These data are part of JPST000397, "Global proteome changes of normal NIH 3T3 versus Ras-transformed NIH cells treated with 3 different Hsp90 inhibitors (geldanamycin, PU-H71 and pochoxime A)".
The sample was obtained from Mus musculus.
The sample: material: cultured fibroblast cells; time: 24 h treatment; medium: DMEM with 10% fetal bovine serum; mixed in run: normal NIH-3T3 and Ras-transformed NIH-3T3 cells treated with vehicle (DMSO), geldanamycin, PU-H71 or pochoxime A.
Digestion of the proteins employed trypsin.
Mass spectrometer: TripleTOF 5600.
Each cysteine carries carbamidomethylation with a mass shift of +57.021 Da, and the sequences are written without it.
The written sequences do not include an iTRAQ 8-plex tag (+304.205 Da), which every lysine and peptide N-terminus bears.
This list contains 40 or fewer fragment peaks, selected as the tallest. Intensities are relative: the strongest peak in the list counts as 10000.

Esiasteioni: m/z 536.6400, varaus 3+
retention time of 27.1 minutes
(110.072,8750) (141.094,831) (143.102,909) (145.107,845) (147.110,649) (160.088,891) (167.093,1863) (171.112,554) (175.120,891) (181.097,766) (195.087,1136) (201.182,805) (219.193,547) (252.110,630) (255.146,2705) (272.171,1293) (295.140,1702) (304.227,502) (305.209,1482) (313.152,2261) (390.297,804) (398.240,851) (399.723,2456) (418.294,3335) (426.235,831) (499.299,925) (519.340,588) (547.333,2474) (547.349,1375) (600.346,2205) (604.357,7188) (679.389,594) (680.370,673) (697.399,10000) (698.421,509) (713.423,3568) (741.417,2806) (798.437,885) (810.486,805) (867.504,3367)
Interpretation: LEGHGLPTNLPR
Confidence in the match: secure, 99%
Molecular formula: C64[13C]7H118N21[15N]O20 | Backbone bonds with an ion: 10 of 11 | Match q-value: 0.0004 | Organism: Mus musculus | Observed mass: 1606.898 Da
Annotation: 110.072 [immonium H] | 167.093 [internal-GH-CO] | 171.112 [internal-GL] | 175.120 [y1] | 195.087 [internal-GH] | 252.110 [internal-GHG] | 255.146 [y2-NH3] | 272.171 [y2] | 295.140 [internal-PTN-H2O] | 313.152 [internal-PTN] | 390.297 [a1] | 399.723 [b5 2+] | 418.294 [b1] | 426.235 [internal-LPTN] | 499.299 [y4] | 519.340 [a2] | 547.333 [b2] | 600.346 [y5] | 604.357 [b3] | 679.389 [y6-H2O] | 680.370 [y6-NH3] | 697.399 [y6] | 713.423 [a4] | 741.417 [b4] | 798.437 [b5] | 810.486 [y7] | 867.504 [y8]